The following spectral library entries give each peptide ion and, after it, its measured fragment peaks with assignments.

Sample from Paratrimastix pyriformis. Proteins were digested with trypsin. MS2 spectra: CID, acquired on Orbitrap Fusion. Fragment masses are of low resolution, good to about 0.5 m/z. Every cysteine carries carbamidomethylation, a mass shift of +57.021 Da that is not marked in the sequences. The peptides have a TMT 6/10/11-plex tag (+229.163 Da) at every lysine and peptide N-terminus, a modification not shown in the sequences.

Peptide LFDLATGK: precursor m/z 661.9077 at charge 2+
230.3	11	?
232.2	2	?
247.2	3	?
248.2	2	?
315.4	5	a1
342.5	2	?
343.3	12	b1
345.3	2	?
376.2	4	y1
416.2	2	?
433.3	11	y2
462.4	3	a2
487.3	3	?
490.3	9	b2
516.2	2	?
521.7	3	?
534.4	17	y3
546.4	2	?
547.9	1	?
561.1	2	?
583.4	1	?
584.5	1	?
594.6	2	?
603.4	2	?
604.4	2	?
605.4	100	y4 or b3
630.9	2	?
639.8	6	?
640.6	2	?
643.8	1	?
644.5	2	?
650.2	8	?
652.9	17	prec-H2O(2+)
653.7	1	?
686.2	2	?
700.3	2	?
718.5	78	y5
729.2	1	?
779.5	2	?
784.8	4	?
789.4	15	b5
791.0	2	?
799.7	2	?
812.4	1	?
813.2	2	?
815.6	2	?
820.4	7	?
833.6	14	y6
846.4	2	?
872.6	2	?
876.8	4	?
890.5	6	b6
942.5	1	?
947.6	3	b7
965.5	2	?
980.7	25	y7
1059.7	4	?
1093.7	6	?
1147.6	1	?
1164.7	11	?
1165.8	13	?
1166.7	4	?
1167.7	12	?
1168.8	7	?
P(correct): 99%

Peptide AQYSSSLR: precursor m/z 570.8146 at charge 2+
173.1	3	?
175.2	19	y1
230.3	24	?
271.3	8	y2-NH3
273.3	10	a1
288.2	5	y2
301.3	22	b1
326.3	2	?
331.2	4	?
340.3	13	?
358.3	4	y3-NH3
365.7	4	?
375.2	5	y3
400.3	2	?
401.3	4	a2
409.2	11	?
418.2	7	?
429.3	29	b2
445.2	3	?
451.8	3	?
462.3	4	y4
524.8	2	?
532.1	5	?
537.8	4	?
540.7	2	?
544.6	89	?
546.9	12	?
548.0	5	?
549.6	26	y5
553.0	8	?
555.7	33	?
560.0	3	?
561.3	4	?
561.9	100	prec-H2O(2+)
564.2	7	?
592.3	26	b3
593.4	2	b3 iso1
661.3	2	b4-H2O
679.5	23	b4
712.3	27	y6
738.3	4	?
748.4	12	b5-H2O
766.3	21	b5
784.4	3	?
817.3	4	?
822.3	4	y7-H2O
823.3	5	y7-NH3
825.4	5	?
835.4	27	b6-H2O
836.6	3	?
840.5	41	y7
853.4	54	b6
854.6	4	?
911.5	28	?
938.6	9	?
948.6	24	b7-H2O
966.6	42	b7
968.5	4	?
982.5	16	?
983.5	29	?
984.5	23	?
985.5	84	?
986.6	26	?
987.8	3	?
P(correct): 99%